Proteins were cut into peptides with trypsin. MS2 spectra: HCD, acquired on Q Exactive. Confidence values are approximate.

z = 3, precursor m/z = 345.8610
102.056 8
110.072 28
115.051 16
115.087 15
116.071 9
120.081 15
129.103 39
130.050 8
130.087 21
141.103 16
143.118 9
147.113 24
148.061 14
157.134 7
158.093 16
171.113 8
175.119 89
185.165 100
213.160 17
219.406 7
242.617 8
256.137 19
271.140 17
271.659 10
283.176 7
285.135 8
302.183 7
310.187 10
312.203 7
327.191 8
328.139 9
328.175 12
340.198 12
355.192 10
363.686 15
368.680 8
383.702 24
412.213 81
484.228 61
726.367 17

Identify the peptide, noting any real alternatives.
LVPK(gg)HGDR
Reliability: 95%
Alternatives: none

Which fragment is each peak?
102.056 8 unknown
110.072 28 imm. H
115.051 16 unknown
115.087 15 unknown
116.071 9 unknown
120.081 15 unknown
129.103 39 unknown
130.050 8 unknown
130.087 21 unknown
141.103 16 unknown
143.118 9 unknown
147.113 24 unknown
148.061 14 unknown
157.134 7 unknown
158.093 16 y_1-NH3
171.113 8 unknown
175.119 89 y_1
185.165 100 a_2
213.160 17 b_2
219.406 7 unknown
242.617 8 y_4 2+
256.137 19 unknown
271.140 17 unknown
271.659 10 unknown
283.176 7 unknown
285.135 8 unknown
302.183 7 unknown
310.187 10 unknown
312.203 7 PK(gg)-CO internal
327.191 8 unknown
328.139 9 unknown
328.175 12 unknown
340.198 12 PK(gg) internal
355.192 10 unknown
363.686 15 y_5 2+
368.680 8 unknown
383.702 24 unknown
412.213 81 y_6 2+
484.228 61 y_4
726.367 17 y_5

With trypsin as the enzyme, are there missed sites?
No.

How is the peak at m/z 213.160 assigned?
The peak at m/z 213.160 is b_2: the first 2 residues (LV), charge 1+.

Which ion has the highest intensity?
That's a_2 at m/z 185.165, in other words the first 2 residues (LV), charge 1+, minus CO.